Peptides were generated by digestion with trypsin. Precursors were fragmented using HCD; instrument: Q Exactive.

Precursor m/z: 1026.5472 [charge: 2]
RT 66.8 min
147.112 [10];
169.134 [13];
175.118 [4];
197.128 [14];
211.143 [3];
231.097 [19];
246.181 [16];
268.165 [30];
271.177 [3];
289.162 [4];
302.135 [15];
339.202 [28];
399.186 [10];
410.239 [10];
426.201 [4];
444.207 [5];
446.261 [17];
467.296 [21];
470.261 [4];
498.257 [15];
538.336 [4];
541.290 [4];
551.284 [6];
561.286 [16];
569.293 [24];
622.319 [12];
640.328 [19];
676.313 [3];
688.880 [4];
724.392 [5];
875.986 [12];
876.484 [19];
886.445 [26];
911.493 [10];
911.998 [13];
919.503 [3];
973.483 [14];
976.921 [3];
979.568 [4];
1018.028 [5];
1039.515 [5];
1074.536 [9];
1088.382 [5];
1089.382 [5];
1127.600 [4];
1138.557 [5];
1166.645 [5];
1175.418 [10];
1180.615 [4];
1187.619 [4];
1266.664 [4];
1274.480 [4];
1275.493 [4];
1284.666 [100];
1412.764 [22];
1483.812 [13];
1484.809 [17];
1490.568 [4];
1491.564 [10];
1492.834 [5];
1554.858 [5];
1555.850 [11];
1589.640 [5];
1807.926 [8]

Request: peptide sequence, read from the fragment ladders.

A precursor at m/z 1026.5472 with charge 2+ means a neutral mass of 2051.080 Da.

In the y series, reading runs from the C-terminus and begins at water plus a proton (19.018):
y1 147.112: +128.094 = K
y2 246.181: +99.069 = V
y4 446.261: +200.080 = a gap that may be A + E, or C + P (this step gives no order)
y5 561.286: +115.025 = D
y6 676.313: +115.027 = D
y8 886.445: +210.132 = a gap that may be L/I + P (this step gives no order)
y9 973.483: +87.038 = S
y10 1074.536: +101.053 = T
y11 1187.619: +113.083 = L/I
y12 1284.666: +97.047 = P
y13 1412.764: +128.098 = K
y14 1483.812: +71.048 = A
y15 1554.858: +71.046 = A
Subtracting the last y ion from MH+: 497.23 = a gap, left open

b series, read from the N-terminus, starting from a proton (1.007):
b2 231.097: +230.090 = a gap that may be E + T, or M + V (this step gives no order)
b3 302.135: +71.038 = A
b4 399.186: +97.051 = P
b5 498.257: +99.071 = V
b6 569.293: +71.036 = A
b7 640.328: +71.035 = A
b ion 1166.645: +526.317 = a gap, left open

From these steps alone: [230.090 Da]APVAAKPLTS[210.132 Da]DD[200.080 Da]VK. L is written for L/I.

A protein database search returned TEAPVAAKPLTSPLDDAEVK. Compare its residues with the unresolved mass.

TE weighs 230.090, for the gap of 230.090.
PL weighs 210.137, for the gap of 210.132.
AE weighs 200.080, for the gap of 200.080.
Whole peptide: calculated 2051.079 Da, measured 2051.080.

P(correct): 99%
Fragment ions: {"147.112": "y1", "169.134": "internal PV-CO", "197.128": "internal PV", "211.143": "internal PL", "231.097": "b2", "246.181": "y2", "268.165": "internal APV", "271.177": "internal AAK", "302.135": "b3", "339.202": "internal APVA", "399.186": "b4", "446.261": "y4", "467.296": "internal PVAAK", "470.261": "a5", "498.257": "b5", "551.284": "b6-H2O", "561.286": "y5", "569.293": "b6", "622.319": "b7-H2O", "640.328": "b7", "676.313": "y6", "875.986": "y17++", "876.484": "y17++ isotope", "886.445": "y8", "911.493": "y18++", "911.998": "y18++ isotope", "973.483": "y9", "1018.028": "prec-NH3++", "1074.536": "y10", "1166.645": "b12", "1187.619": "y11", "1266.664": "y12-H2O", "1284.666": "y12", "1412.764": "y13", "1483.812": "y14", "1484.809": "y14 isotope", "1554.858": "y15"}